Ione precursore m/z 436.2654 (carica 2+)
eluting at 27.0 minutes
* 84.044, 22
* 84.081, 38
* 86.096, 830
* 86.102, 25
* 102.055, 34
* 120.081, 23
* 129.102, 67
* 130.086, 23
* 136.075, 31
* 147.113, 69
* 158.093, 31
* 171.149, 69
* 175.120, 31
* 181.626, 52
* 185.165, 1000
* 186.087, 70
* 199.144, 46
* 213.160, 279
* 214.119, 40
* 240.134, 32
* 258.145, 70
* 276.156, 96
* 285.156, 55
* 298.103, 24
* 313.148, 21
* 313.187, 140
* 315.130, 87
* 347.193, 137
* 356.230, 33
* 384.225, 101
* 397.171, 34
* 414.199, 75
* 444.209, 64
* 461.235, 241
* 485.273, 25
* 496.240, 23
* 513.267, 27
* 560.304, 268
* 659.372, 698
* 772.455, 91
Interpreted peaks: y1 +K = 147.113, y2 +E = 276.156, y3 +A = 347.193, y4 +N = 461.235, y5 +V = 560.304, y6 +V = 659.372, y7 +I = 772.455, b2 +VI = 213.160, y1-H2O = 129.102, y1-NH3 = 130.086, y2-H2O = 258.145, y4-NH3 = 444.209, a2 = 185.165, int NA-CO = 158.093, int VV-CO = 171.149, int NA = 186.087, int VV = 199.144, int VN = 214.119, int VNA = 285.156, int VVN = 313.187, int NAE = 315.130, int VVNA = 384.225, int VNAE = 414.199, imm. E-H2O = 84.044, imm. K-NH3 = 84.081, imm. L/I = 86.096, imm. E = 102.055
Suggested sequence: VIVVNAEK [confident]
Share of listed intensity explained: 93%
Cleavages seen: 7 of 7
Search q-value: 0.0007
Protein match: Large ribosomal subunit protein uL13c (RPL13, Q9SYL9)
Position in protein: 144-151
Organism: Arabidopsis thaliana
Termini: one end was not made by the enzyme
Order not shown by the fragments: none

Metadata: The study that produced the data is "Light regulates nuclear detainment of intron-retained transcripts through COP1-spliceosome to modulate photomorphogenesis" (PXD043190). Sample organism: Arabidopsis thaliana. Experimental condition: genotype: DCS2 overexpression (YFP tag); treatment: immunoprecipitation bait DCS2 (YFP tag). Protease for the digest: trypsin. Data were collected with HCD fragmentation on Orbitrap Fusion.